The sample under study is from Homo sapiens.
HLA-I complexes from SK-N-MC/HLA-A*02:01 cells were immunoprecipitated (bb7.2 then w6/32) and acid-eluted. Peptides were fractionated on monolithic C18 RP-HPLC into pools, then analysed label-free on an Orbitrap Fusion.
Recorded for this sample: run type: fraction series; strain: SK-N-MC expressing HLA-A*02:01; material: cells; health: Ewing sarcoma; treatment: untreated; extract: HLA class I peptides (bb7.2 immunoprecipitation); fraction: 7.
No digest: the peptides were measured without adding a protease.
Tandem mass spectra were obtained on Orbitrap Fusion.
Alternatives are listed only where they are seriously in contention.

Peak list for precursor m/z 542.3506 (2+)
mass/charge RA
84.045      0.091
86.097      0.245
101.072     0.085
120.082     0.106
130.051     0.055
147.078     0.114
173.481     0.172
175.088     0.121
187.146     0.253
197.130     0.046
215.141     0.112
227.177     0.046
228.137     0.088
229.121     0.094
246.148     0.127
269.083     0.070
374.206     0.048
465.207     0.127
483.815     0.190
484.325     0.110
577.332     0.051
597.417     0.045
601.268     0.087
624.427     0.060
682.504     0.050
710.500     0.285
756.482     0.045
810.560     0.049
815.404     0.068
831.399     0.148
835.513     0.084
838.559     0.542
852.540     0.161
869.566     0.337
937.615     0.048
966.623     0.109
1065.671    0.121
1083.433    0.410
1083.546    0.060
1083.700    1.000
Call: TILRLLQQV (99%)
Theoretical neutral mass: 1082.6812 Da
Share of listed intensity explained: 69%
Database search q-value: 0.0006
Taxon: Homo sapiens
Measured neutral mass: 1082.687 Da
Ions assigned:
  84.045 immonium Q-NH3
  86.097 immonium L/I
  101.072 immonium Q
  187.146 a2+
  197.130 b2-H2O+
  215.141 b2+
  227.177 int(IL)
  228.137 y2-H2O+
  229.121 y2-NH3+
  246.148 y2+
  374.206 y3+
  483.815 b8++
  484.325 b4+
  597.417 b5+
  682.504 a6+
  710.500 b6+
  756.482 y6+
  810.560 a7+
  838.559 b7+
  852.540 y7-NH3+
  869.566 y7+
  966.623 b8+
  1083.700 parent+